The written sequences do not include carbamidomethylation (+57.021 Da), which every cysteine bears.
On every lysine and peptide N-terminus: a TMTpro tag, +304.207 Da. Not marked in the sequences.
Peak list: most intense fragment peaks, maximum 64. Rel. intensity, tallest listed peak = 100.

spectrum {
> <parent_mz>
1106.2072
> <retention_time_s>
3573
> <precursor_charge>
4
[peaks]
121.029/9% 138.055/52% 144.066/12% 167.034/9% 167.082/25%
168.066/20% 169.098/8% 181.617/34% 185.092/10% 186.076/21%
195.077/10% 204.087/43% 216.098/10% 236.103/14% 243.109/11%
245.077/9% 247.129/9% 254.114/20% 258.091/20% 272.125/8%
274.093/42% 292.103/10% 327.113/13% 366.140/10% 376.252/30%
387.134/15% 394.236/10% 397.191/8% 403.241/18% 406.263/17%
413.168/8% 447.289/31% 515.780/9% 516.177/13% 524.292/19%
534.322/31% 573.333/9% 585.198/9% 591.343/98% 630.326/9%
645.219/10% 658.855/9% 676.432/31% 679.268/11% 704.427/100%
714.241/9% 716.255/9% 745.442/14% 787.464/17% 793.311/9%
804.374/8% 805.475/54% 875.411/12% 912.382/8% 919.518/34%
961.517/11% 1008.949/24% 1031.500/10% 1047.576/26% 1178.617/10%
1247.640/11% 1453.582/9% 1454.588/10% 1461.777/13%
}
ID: AASGITNQMS[+79.9663]IDELS[+79.9663]PCEEEAPSSPAEDEHNQN[+0.9840]GNLD [60%]; AASGITNQMS[+79.9663]IDELS[+79.9663]PCEEEAPSSPAEDEHN[+0.9840]QNGNLD [10%]; AASGITNQMS[+79.9663]IDELS[+79.9663]PCEEEAPSSPAEDEHNQNGN[+0.9840]LD [10%]
Precursor neutral mass: 4420.800 Da
Peak assignments, assuming the first:
216.098 → int ASG
247.129 → y2
254.114 → int PSS-H2O
272.125 → int PSS
376.252 → b1
387.134 → int PCE
413.168 → int PAED
447.289 → b2
516.177 → int PCEE
534.322 → b3
573.333 → b4-H2O
591.343 → b4
645.219 → int PCEEE
676.432 → a5
679.268 → int PAEDEH
704.427 → b5
716.255 → int PCEEEA
787.464 → b6-H2O
805.475 → b6
912.382 → y8
919.518 → b7
1047.576 → b8
1178.617 → b9
1247.640 → b10-H3PO4
1453.582 → y13
1454.588 → y13 iso1

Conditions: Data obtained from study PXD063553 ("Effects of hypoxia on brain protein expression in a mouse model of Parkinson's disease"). The sample is from Mus musculus. Sample conditions: strain: C57BL/6J; material: substantia nigra; extract: phosphopeptide enrichment (Fe-NTA); method: TMTpro multiplex, Orbitrap LC-MS/MS; mixed conditions: alpha-synuclein monomer or preformed fibril injection, normoxia (21% oxygen) or hypoxia (11% oxygen). For digestion, trypsin was used. Fragmentation | HCD.